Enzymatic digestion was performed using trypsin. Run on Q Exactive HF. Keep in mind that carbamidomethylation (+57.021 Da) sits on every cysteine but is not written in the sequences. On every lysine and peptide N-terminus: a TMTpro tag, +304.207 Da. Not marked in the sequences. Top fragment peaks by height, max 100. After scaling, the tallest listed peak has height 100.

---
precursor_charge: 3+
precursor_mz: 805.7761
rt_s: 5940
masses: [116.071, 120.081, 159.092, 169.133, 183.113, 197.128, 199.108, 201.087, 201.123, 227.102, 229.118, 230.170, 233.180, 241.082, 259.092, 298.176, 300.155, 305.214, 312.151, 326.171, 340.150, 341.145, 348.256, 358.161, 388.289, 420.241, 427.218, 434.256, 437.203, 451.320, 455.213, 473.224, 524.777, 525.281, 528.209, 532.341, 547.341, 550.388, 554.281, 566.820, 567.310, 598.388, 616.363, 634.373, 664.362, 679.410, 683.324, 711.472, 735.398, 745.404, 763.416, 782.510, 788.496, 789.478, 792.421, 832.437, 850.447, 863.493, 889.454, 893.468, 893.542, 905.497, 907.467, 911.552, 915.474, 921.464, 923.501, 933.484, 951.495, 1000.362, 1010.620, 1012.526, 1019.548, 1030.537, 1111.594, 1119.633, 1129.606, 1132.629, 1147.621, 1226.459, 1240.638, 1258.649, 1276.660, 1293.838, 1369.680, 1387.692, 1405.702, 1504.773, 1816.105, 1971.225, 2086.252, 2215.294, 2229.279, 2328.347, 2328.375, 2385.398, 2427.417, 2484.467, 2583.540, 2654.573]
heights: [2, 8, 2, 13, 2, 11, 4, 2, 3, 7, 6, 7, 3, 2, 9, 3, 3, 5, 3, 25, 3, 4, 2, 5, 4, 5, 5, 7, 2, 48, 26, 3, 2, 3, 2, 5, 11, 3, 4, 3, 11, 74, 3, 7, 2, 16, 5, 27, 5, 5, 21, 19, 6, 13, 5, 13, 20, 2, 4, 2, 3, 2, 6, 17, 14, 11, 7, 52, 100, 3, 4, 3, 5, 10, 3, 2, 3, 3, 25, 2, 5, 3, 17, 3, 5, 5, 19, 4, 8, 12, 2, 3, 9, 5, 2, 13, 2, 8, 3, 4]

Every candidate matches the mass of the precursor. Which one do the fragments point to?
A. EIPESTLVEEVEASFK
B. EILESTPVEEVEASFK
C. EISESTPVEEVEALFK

Option C, EISESTPVEEVEALFK. Matching the b and y ions to the spectrum gives 4 for A, 5 for B and 16 for C.

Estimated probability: 0.99
Peaks accounted for: 451.320 y1 | 598.388 y2 | 711.472 y3 | 782.510 y4 | 911.552 y5 | 1010.620 y6 | 434.256 b1 | 547.341 b2 | 634.373 b3 | 763.416 b4 | 850.447 b5 | 951.495 b6 | 1147.621 b8 | 1276.660 b9 | 1405.702 b10 | 1504.773 b11 | 893.542 y5-H2O | 616.363 b3-H2O | 745.404 b4-H2O | 832.437 b5-H2O | 933.484 b6-H2O | 1030.537 b7-H2O | 1129.606 b8-H2O | 1258.649 b9-H2O | 1387.692 b10-H2O | 923.501 a6 | 169.133 internal-PV-CO | 183.113 internal-IS-H2O | 197.128 internal-PV | 199.108 internal-TP | 201.087 internal-EA | 201.123 internal-IS | 229.118 internal-VE | 241.082 internal-EE-H2O | 259.092 internal-EE | 298.176 internal-TPV | 300.155 internal-VEA | 326.171 internal-PVE | 340.150 internal-VEE-H2O | 358.161 internal-VEE | 427.218 internal-TPVE | 455.213 internal-PVEE | 554.281 internal-PVEEV | 683.324 internal-PVEEVE | 120.081 imm F | 305.214 cleaved tag